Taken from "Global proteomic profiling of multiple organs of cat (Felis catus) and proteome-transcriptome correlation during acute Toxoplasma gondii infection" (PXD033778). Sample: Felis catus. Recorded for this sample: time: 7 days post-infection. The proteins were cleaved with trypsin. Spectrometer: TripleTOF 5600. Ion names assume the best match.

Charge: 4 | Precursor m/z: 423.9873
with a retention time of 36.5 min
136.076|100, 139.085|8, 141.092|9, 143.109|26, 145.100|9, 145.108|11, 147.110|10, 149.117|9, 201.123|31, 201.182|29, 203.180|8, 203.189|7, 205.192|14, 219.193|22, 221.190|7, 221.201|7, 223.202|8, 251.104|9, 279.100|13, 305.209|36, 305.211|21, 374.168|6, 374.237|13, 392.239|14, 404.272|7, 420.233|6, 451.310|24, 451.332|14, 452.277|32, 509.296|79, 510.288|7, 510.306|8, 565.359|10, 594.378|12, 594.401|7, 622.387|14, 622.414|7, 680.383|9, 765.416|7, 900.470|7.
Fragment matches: imm Y (136.076), b2 (509.296), b1 (452.277), y1 (451.310), tag ion (305.211), b3 (622.387), a3 (594.378), y2 (565.359), y3 (680.383), b5 (900.470)
Best candidate: (+304.21)-FGIYDIDNK(+304.21)
Conf.: 0.99
Calculated monoisotopic mass: 1691.9344 Da; Explained intensity: 46%; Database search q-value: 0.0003; Residues the ladder does not order: Y4-D5